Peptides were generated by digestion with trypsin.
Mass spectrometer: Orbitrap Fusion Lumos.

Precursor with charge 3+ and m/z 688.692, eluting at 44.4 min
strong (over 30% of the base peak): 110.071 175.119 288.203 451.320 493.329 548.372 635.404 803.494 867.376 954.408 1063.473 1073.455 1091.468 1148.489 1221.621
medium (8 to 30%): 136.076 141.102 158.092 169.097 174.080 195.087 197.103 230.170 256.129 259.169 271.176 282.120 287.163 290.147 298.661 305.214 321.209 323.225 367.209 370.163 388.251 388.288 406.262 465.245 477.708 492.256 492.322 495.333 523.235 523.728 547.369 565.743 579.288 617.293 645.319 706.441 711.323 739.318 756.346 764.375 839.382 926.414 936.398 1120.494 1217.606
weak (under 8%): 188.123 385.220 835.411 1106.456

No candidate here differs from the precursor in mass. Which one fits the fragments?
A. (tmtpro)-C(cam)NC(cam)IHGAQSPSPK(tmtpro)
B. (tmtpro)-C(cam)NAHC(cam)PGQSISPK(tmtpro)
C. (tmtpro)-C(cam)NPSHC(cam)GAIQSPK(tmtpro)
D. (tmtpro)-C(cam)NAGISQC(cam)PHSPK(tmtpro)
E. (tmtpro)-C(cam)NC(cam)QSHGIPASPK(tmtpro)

Pick E, (tmtpro)-C(cam)NC(cam)QSHGIPASPK(tmtpro). Number of matched b and y ions: 6 for A, 5 for B, 5 for C, 5 for D and 12 for E.

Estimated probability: 0.99
Interpreted peaks:
y(2)	548.372
b(7)	1148.489
b(5)	954.408
immonium H	110.071
y(5)	803.494
a(6)	1063.473
b(4)	867.376
b(6)	1091.468
y(1)	451.320
y(3)	635.404
b(6)-H2O	1073.455
intact tag	305.214
b(5)-H2O	936.398
b(3)	739.318
b(2)	579.288
b(1)	465.245
a(7)	1120.494
int. HG	195.087
a(5)	926.414
y(4)	706.441
a(4)	839.382
b(7)-H2O²⁺	565.743
int. PA	169.097
int. SHG	282.120
a(3)	711.323
int. PAS	256.129
int. PA-CO	141.102